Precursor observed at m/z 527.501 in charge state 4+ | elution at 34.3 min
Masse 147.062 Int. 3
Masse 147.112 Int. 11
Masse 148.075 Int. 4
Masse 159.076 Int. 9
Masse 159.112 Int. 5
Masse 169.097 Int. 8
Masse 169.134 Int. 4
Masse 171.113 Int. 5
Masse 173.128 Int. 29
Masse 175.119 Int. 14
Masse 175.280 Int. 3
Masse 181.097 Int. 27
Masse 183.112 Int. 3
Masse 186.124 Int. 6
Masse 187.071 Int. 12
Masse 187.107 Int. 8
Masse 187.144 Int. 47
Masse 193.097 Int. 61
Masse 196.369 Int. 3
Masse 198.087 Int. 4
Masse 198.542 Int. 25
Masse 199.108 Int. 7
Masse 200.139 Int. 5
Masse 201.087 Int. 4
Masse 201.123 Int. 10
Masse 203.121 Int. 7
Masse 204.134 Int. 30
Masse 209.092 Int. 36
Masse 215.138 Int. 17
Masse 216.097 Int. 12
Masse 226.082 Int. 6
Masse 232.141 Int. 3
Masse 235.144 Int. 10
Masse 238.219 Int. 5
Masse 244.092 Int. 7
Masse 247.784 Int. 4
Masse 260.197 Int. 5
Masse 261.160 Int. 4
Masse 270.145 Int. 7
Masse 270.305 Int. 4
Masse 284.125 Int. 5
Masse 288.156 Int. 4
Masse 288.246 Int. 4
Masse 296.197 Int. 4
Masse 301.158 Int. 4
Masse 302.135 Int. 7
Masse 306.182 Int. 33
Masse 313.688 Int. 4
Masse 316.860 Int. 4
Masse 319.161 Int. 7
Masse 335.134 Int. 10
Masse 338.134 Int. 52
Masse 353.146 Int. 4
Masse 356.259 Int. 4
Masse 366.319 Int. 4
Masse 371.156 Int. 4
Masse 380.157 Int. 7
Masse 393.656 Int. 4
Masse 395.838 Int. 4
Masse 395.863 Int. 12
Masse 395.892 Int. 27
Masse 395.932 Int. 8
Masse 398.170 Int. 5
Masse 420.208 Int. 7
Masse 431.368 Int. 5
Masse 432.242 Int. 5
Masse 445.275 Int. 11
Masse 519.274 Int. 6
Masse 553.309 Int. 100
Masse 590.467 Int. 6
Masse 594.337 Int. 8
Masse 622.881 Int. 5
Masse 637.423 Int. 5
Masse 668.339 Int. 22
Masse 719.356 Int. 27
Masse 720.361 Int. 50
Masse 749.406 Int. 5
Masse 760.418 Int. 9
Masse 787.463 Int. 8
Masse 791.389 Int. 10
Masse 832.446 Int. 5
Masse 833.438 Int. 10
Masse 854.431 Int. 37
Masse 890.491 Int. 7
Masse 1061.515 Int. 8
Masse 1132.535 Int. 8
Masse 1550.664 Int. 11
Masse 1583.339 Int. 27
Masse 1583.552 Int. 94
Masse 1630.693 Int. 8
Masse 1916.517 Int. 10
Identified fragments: 338.134 b3-18; 209.092 b2-18; 204.134 y2; 668.339 y12^2; 147.112 y1; 187.107 y2-17; 319.161 y3; 199.108 a2; 302.135 y3-17; 186.124 y2-18; 432.242 y4
Rank 1: EPEMVDAAQANRPHEIDGK
Est. probability: 90%
Modified residues: none; Theoretical neutral mass: 2105.9800 Da; Bonds covered: 5 of 18; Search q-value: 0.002; Measured neutral mass: 2105.975 Da; Order not fixed by the main ion series: E1-A7, A8-E15

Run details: The sample was taken from Schistosoma mansoni. Experimental condition: material: esophageal fragment of adult worm; time: adult, 45 days after mouse infection. Digestion: trypsin. MS used: Q Exactive HF.